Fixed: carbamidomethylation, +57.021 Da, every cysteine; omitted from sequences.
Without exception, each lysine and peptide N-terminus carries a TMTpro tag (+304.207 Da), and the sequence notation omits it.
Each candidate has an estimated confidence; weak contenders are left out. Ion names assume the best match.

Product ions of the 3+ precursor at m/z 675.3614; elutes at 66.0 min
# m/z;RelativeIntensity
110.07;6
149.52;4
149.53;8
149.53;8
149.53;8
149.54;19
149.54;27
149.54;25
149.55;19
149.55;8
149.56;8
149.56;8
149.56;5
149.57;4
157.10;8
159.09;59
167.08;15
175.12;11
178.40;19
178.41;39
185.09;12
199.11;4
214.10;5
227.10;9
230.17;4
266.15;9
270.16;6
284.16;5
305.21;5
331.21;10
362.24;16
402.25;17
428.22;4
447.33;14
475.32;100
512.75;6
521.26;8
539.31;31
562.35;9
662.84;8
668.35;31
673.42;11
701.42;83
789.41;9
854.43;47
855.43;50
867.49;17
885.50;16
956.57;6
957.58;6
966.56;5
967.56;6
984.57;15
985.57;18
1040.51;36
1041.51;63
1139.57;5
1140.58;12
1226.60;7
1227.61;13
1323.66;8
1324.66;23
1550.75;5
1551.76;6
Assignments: 475.32 b2 | 701.42 b4 | 159.09 imm W | 855.43 y7 M+1 | 854.43 y7 | 1040.51 y8 | 539.31 y5 | 668.35 y6 | 985.57 b7 M+1 | 402.25 y4 | 867.49 b6-H2O | 885.50 b6 | 362.24 b1 | 984.57 b7 | 167.08 PS-H2O internal | 447.33 a2 | 185.09 PS internal | 673.42 a4 | 175.12 y1 | 331.21 y3 | 227.10 PE internal | 266.15 PSV-H2O internal | 1323.66 y11 | 157.10 GV internal | 1226.60 y10 | 957.58 a7 M+1 | 270.16 y5++ | 110.07 imm H | 967.56 b7-H2O M+1 | 956.57 a7 | 284.16 PSV internal | 305.21 tag ion | 966.56 b7-H2O | 1139.57 y9 | 199.11 PE-CO internal
Candidate: GLPEPSVWWEHAGVR
How sure: very strong, 99%
Formula: C88[13C]7H139N23[15N]2O24
Bond coverage: 12 of 14
Protein: Inactive tyrosine-protein kinase 7 (PTK7, Q13308)
Taxon: Homo sapiens
Stretches of unproven order: P3-E4, G13-V14

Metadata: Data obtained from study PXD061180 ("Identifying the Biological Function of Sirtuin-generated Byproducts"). Organism(s): Homo sapiens. The sample: strain: HCT116; material: cell lysate; extract: soluble fraction after 48-58 °C heat gradient; multiplexed treatments: water control, O-acetyl-ADP-ribose, ADP-ribose, nicotinamide, NAD, AMP (1 mM each). The digestion used trypsin. MS/MS on Orbitrap Fusion Lumos, fragmentation by HCD.